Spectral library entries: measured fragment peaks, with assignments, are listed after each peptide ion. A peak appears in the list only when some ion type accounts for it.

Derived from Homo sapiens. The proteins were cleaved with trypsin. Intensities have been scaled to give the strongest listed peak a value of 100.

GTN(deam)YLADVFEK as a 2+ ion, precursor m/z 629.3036
141.07 16 b2-H2O
147.11 8 y1
159.08 13 b2
251.10 37 int N(deam)Y-CO
256.09 21 b3-H2O
258.15 6 y2-H2O
274.11 10 b3
276.15 12 y2
279.10 13 int N(deam)Y
286.14 7 int ADV
409.17 11 a4
419.16 3 b4-H2O
423.23 27 y3
437.17 4 b4
463.22 3 int N(deam)YLA
522.30 23 y4
532.24 5 b5-H2O
637.32 29 y5
708.36 96 y6
821.44 100 y7
984.50 25 y8
1099.54 40 y9
Match confidence: confident, 99%

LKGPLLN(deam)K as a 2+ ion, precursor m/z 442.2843
147.11 7 y1
155.08 3 int GP
225.16 3 b2-NH3
242.19 6 b2
262.14 9 y2
268.17 10 int GPL
299.21 1 b3
375.23 9 y3
381.25 4 int GPLL
439.26 2 int PLLN(deam)
488.31 1 y4
509.35 2 b5
585.36 10 y5
642.39 100 y6
737.46 2 b7
753.46 9 y7-NH3
770.48 42 y7
Match confidence: confident, 99%